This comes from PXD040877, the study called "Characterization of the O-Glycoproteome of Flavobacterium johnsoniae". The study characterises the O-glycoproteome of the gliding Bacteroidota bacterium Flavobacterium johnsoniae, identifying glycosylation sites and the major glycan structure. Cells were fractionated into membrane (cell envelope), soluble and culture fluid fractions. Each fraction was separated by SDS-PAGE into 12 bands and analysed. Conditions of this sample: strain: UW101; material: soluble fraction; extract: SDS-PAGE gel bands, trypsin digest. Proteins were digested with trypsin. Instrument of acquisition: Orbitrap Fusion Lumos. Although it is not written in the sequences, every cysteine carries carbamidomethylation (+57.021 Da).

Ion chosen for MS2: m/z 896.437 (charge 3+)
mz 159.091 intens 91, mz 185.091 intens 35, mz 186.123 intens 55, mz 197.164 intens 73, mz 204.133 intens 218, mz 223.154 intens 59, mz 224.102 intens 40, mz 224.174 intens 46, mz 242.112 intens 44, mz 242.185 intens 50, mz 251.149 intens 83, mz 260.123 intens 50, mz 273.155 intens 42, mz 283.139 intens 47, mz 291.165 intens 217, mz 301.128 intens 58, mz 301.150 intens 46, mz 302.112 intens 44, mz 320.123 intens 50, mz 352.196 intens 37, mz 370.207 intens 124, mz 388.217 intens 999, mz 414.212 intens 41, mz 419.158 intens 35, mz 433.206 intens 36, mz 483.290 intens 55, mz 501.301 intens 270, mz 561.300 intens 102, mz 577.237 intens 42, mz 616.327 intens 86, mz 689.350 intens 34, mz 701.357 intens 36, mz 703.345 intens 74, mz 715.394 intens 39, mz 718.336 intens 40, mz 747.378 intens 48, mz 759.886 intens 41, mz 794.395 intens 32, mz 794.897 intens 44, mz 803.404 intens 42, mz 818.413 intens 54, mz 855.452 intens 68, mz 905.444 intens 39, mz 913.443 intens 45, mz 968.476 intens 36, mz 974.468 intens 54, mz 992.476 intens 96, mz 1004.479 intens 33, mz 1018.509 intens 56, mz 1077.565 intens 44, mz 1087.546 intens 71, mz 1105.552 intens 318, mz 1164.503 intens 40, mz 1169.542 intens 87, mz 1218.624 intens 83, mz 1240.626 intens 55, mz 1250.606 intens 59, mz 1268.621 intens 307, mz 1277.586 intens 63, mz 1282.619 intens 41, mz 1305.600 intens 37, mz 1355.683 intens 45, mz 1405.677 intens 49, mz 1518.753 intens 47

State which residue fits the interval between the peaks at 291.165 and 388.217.
It works out to 97.052, which fits proline (P) (residue mass 97.053).

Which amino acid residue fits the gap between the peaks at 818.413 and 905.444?
The interval measures 87.031 and matches serine (S), residue mass 87.032.

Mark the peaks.
204.133 (y2); 291.165 (y3); 388.217 (y4); 501.301 (y5); 616.327 (y6); 715.394 (y7); 1169.542 (y11); 1282.619 (y12); 242.185 (b2); 561.300 (b5); 747.378 (b6); 818.413 (b7); 905.444 (b8); 992.476 (b9); 1105.552 (b10); 1268.621 (b11); 1405.677 (b12); 703.345 (b12++); 1518.753 (b13); 759.886 (b13++); 803.404 (b14++); 913.443 (b16++); 186.123 (y2-H2O); 273.155 (y3-H2O); 370.207 (y4-H2O); 483.290 (y5-H2O); 855.452 (y9-CH4SO); 1018.509 (y10-CH4SO); 1218.624 (y12-CH4SO); 1355.683 (y13-CH4SO); 224.174 (b2-H2O); 974.468 (b9-H2O); 1087.546 (b10-H2O); 1250.606 (b11-H2O); 794.395 (b14-H2O++); 1077.565 (a10); 1240.626 (a11); 185.091 (int(PS)); 223.154 (int(HL-CO)); 224.102 (int(PSG-H2O)); 242.112 (int(PSG)); 251.149 (int(HL)); 301.128 (int(YH)); 302.112 (int(DW)); 320.123 (int(GFD)); 414.212 (int(LYH)); 419.158 (int(GM(+15.99)VD)); 433.206 (int(LGFD)); 159.091 (imm. W); 794.897 (b14-H2O++ iso1)

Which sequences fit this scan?
KLGFDWASSLYHLSYGM(+15.99)VDLPSGK
Reliability: confident
Lower-ranked matches: none in contention

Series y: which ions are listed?
y2, y3, y4, y5, y6, y7, y11 and y12.